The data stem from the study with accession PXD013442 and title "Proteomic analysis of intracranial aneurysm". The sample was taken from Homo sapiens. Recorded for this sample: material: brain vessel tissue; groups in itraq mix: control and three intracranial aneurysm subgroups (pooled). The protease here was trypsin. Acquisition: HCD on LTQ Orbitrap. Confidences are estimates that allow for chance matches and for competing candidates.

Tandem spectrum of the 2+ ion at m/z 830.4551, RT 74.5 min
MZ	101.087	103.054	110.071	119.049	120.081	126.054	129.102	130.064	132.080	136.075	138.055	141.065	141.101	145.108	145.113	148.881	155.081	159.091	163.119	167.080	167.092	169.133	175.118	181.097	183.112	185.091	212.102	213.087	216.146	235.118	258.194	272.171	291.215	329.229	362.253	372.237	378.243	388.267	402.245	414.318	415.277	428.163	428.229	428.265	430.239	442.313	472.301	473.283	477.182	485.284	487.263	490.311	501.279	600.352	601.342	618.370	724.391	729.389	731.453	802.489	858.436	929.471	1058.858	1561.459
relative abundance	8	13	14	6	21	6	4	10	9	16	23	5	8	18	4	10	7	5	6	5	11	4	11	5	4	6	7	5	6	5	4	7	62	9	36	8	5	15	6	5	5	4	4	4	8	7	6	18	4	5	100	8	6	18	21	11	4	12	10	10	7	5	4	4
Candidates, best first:
- (+144.10)-LNDLEEALQQAK(+144.10) [fairly high]
PTMs: an iTRAQ 4-plex tag on the N-terminus and an iTRAQ 4-plex tag on K12; Chemical formula: C66[13C]6H122N18[15N]2O24; Calculated mass: 1658.9083 Da; Error: -7.6 ppm; Protein: Keratin, type II cytoskeletal 2 epidermal (KRT2, P35908); Residues: 442-453
Fragment annotation: b3 487.263; y1 291.215; y2 362.253; y4-NH3 601.342; whole tag 145.108; b4 600.352; y3-NH3 473.283; b5 729.389; y4 618.370; y6 802.489; y5 731.453; b2 372.237; y3 490.311; b6 858.436; y3-H2O 472.301; b7 929.471; b1 258.194